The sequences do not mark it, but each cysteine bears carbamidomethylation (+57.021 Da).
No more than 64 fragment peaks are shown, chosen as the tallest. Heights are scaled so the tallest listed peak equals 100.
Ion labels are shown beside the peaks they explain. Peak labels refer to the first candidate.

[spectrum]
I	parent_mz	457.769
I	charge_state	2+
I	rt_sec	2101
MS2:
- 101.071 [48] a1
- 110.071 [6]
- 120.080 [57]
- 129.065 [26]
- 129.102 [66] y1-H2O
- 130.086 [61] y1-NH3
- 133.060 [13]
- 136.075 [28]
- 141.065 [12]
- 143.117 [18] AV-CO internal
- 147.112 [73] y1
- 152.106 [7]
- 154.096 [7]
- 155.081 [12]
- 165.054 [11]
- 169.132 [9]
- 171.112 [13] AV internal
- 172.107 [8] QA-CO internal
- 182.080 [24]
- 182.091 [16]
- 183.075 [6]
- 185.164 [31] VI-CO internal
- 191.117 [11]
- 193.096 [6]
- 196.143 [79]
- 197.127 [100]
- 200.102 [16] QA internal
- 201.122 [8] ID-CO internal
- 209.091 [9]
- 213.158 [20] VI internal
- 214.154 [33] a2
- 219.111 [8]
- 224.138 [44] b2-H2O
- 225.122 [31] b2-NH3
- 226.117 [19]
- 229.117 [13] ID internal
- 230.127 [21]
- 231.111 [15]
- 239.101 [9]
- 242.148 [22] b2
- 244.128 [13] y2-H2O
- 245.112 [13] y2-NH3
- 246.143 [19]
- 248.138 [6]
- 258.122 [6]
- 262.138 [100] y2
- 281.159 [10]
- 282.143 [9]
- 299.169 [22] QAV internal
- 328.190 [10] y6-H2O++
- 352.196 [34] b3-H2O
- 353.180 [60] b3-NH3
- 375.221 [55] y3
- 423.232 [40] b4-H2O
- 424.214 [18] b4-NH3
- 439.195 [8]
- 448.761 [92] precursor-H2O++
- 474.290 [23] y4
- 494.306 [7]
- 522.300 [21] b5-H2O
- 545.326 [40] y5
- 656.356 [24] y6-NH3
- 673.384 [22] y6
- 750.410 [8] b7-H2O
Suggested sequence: QLQAVIDK - 99%
Theoretical neutral mass: 913.5233 Da
Bonds covered: 6 of 7
Neutral mass: 913.523 Da
Stretches of unproven order: Q1-L2

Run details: This one is from Brugia malayi. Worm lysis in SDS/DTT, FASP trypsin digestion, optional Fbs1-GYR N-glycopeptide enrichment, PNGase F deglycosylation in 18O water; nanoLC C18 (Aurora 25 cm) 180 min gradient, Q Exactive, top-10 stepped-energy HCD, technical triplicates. Sample conditions: material: microfilariae; time: microfilariae; treatment: PNGase F deglycosylation in 18O water; extract: total tryptic peptides (no enrichment). Proteins were digested with trypsin. Mass spectrometer: Q Exactive. Fragmentation method: HCD.